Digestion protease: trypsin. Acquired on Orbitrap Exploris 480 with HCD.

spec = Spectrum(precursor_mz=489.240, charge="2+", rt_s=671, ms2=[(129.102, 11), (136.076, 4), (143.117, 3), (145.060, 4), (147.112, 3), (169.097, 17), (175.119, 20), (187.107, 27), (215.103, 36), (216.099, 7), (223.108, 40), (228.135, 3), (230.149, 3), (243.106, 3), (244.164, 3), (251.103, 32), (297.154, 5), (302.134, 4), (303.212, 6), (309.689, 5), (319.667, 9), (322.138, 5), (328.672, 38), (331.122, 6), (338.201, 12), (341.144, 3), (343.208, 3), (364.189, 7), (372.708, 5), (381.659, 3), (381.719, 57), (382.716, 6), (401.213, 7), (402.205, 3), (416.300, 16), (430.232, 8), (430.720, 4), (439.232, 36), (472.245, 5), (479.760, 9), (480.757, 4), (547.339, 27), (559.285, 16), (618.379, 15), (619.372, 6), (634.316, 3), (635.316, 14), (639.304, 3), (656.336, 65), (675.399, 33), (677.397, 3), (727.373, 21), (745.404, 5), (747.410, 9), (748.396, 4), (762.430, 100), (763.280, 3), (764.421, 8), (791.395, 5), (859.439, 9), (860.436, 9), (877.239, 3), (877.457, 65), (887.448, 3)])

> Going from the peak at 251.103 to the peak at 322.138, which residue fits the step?
Delta = 71.035; match: alanine (A) (residue mass 71.037).

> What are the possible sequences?
SYAPGTPER [0.99]

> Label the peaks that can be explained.
y1 175.119
y3 401.213
y5 559.285
y6 656.336
y6^2 328.672
y7 727.373
y7^2 364.189
b2 251.103
b3 322.138
y6-NH3 639.304
y6-H2O^2 319.667
a2 223.108
Y immonium 136.076
Probable second peptide in the scan: VDSGAMLKR, 2+, precursor 488.77. Ions: b2 215.103, b3 302.134, y2 303.212, y3 416.300, y4 547.339, y5 618.379, y6 675.399, y7 762.430, y8 877.457